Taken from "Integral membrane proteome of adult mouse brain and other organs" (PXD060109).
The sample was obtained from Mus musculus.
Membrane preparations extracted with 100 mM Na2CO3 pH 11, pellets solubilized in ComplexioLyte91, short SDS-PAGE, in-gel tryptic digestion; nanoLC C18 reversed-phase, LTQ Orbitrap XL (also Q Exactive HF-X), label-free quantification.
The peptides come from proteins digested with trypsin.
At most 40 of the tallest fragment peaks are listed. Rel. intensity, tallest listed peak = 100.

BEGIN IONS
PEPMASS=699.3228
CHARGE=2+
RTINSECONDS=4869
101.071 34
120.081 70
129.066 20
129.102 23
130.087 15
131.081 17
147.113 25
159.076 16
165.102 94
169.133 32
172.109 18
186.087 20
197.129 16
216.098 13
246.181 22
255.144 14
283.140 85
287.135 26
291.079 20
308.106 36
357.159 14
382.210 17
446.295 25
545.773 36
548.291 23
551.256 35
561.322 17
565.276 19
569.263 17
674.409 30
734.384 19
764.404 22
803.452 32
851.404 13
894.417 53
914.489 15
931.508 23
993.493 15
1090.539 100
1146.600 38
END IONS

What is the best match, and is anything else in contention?
FC(cam)PVC(cam)SVC(cam)QLK
Conf.: 0.99

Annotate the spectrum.
1090.539 is y(9), 120.081 is immonium F, 894.417 is y(7), 545.773 is y(9)^2+, 308.106 is b(2), 101.071 is immonium Q, 147.113 is y(1), 129.102 is y(1)-H2O, 548.291 is y(4), 734.384 is y(6), 130.087 is y(1)-NH3, 993.493 is y(8), 357.159 is int. C(cam)PV